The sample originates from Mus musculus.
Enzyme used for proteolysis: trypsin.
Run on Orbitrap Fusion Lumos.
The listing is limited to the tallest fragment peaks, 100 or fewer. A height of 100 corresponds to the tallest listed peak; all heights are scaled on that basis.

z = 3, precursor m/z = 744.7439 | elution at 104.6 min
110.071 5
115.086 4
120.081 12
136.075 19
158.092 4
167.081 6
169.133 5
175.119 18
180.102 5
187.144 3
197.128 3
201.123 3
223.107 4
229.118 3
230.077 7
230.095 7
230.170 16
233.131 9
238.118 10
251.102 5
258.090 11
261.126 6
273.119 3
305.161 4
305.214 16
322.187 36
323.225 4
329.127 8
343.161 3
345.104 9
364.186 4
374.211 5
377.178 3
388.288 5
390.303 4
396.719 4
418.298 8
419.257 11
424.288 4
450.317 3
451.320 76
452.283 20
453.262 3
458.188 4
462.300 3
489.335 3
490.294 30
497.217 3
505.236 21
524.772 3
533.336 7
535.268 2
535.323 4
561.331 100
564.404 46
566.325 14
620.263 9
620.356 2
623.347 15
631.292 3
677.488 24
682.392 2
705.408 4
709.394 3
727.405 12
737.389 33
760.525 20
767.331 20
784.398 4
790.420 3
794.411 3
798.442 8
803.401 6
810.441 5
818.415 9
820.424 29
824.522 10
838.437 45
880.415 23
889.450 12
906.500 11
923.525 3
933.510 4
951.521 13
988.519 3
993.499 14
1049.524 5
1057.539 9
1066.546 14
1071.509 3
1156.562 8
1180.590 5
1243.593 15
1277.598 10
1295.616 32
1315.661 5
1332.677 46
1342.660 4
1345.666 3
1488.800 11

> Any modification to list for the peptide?
Modified: yes (a TMTpro tag on the N-terminus, oxidation on M11 and a TMTpro tag on K14).

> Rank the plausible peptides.
1) (tmtpro)-FNGNTLDNDIM(ox)LIK(tmtpro)	99%

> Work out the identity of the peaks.
451.320 [y1]; 564.404 [y2]; 677.488 [y3]; 824.522 [y4]; 452.283 [b1]; 566.325 [b2]; 623.347 [b3]; 737.389 [b4]; 838.437 [b5]; 951.521 [b6]; 1066.546 [b7]; 1180.590 [b8]; 1295.616 [b9]; 760.525 [y4-64]; 820.424 [b5-18]; 933.510 [b6-18]; 1049.524 [b7-17]; 1277.598 [b9-18]; 424.288 [a1]; 709.394 [a4]; 810.441 [a5]; 923.525 [a6]; 273.119 [int GNT]; 343.161 [int LDN]; 345.104 [int DND]; 374.211 [int IM(ox)L]; 458.188 [int LDND]; 120.081 [immonium F]; 305.214 [whole tag]